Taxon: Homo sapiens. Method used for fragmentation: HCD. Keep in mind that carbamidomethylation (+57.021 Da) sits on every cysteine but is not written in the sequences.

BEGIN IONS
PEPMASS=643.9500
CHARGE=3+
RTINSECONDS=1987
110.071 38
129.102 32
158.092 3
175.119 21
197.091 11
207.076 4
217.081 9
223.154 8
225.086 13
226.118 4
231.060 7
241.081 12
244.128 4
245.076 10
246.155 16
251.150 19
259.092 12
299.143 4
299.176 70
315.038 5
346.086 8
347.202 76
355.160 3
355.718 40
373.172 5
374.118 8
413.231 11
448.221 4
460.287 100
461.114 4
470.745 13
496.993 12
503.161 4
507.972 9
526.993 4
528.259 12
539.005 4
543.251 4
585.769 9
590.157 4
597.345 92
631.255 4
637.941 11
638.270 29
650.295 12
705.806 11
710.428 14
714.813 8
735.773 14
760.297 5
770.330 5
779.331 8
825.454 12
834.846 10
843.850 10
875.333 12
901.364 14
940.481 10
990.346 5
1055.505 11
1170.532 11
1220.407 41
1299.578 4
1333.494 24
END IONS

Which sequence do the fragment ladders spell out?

The precursor's neutral mass is 1928.828 Da, given m/z 643.9500 and charge 3+.

For the y series, read from the C-terminus and start from water plus a proton (19.018):
y1 175.119: +156.101 = R
y2 246.155: +71.036 = A
y3 347.202: +101.047 = T
y4 460.287: +113.085 = L/I
y5 597.345: +137.058 = H
y6 710.428: +113.083 = L/I
y7 825.454: +115.026 = D
y8 940.481: +115.027 = D
y9 1055.505: +115.024 = D
y10 1170.532: +115.027 = D
y11 1299.578: +129.046 = E
Last y ion to MH+: 630.26 = an unresolved gap

Start at 1.007 (a proton) and follow the b series from the N-terminus:
b2 244.128: +243.121 = possibly D + K, or G + W, or R + S
b3 373.172: +129.044 = E
b5 631.255: +258.083 = a mass that would fit E + E
b6 760.297: +129.042 = E
b8 990.346: +230.049 = a mass that would fit D + D
b10 1220.407: +230.061 = a mass that would fit D + D
b11 1333.494: +113.087 = L/I

Combined: (243.121 Da)E(258.083 Da)EDDDDLHLTAR. These steps give only the mass of each gap. Read L as L or I.

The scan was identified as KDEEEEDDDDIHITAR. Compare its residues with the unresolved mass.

243.121 = KD (calculated 243.122)
258.083 = EE (calculated 258.085)
The peptide's calculated mass is 1928.824 Da.

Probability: 99%
Peaks accounted for:
| m/z | ion |
|---|---|
| 110.071 | imm. H |
| 158.092 | y1-NH3 |
| 175.119 | y1 |
| 217.081 | int DE-CO |
| 223.154 | int IH-CO |
| 226.118 | b2-H2O |
| 231.060 | int DD |
| 241.081 | int EE-H2O |
| 244.128 | b2 |
| 245.076 | int DE |
| 246.155 | y2 |
| 251.150 | int IH |
| 259.092 | int EE |
| 299.176 | y5++ |
| 346.086 | int DDD |
| 347.202 | y3 |
| 355.160 | b3-H2O |
| 355.718 | y6++ |
| 373.172 | b3 |
| 374.118 | int DEE |
| 413.231 | y7++ |
| 460.287 | y4 |
| 461.114 | int DDDD |
| 470.745 | y8++ |
| 503.161 | int DEEE |
| 528.259 | y9++ |
| 585.769 | y10++ |
| 597.345 | y5 |
| 631.255 | b5 |
| 637.941 | p-H2O+++ |
| 638.270 | p-NH3+++ |
| 650.295 | y11++ |
| 705.806 | y12-H2O++ |
| 710.428 | y6 |
| 714.813 | y12++ |
| 735.773 | b12++ |
| 760.297 | b6 |
| 770.330 | y13-H2O++ |
| 779.331 | y13++ |
| 825.454 | y7 |
| 834.846 | y14-H2O++ |
| 843.850 | y14++ |
| 901.364 | y15++ |
| 940.481 | y8 |
| 990.346 | b8 |
| 1055.505 | y9 |
| 1170.532 | y10 |
| 1220.407 | b10 |
| 1299.578 | y11 |
| 1333.494 | b11 |